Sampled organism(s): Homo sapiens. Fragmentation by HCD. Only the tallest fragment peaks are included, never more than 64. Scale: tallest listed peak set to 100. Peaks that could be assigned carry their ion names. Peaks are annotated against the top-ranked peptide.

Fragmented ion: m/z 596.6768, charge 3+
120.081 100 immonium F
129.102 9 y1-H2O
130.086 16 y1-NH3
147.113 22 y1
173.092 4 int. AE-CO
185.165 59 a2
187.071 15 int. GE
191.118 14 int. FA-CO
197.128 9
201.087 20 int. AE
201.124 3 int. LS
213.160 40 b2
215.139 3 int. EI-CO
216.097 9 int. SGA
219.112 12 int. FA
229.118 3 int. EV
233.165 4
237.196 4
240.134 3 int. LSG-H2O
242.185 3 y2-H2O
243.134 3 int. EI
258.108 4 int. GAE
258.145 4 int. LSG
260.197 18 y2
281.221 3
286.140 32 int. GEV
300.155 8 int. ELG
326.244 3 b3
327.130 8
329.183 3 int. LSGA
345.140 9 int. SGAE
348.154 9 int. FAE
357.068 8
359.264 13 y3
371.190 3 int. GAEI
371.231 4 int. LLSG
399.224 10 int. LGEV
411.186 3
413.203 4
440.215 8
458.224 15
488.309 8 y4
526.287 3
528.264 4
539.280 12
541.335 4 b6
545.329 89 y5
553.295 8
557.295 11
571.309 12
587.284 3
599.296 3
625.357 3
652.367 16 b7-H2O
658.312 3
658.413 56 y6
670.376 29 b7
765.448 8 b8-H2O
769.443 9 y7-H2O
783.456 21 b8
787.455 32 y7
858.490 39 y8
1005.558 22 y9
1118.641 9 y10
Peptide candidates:
- VLLSGAEIFAELGEVIK (99%)
Calculated mass: 1787.0081 Da
Source protein: Ketimine reductase mu-crystallin (CRYM, Q14894)
Protein positions: 261-277
Measured neutral mass: 1787.009 Da
Residues whose order the peaks leave open: V1-L2, S4-A6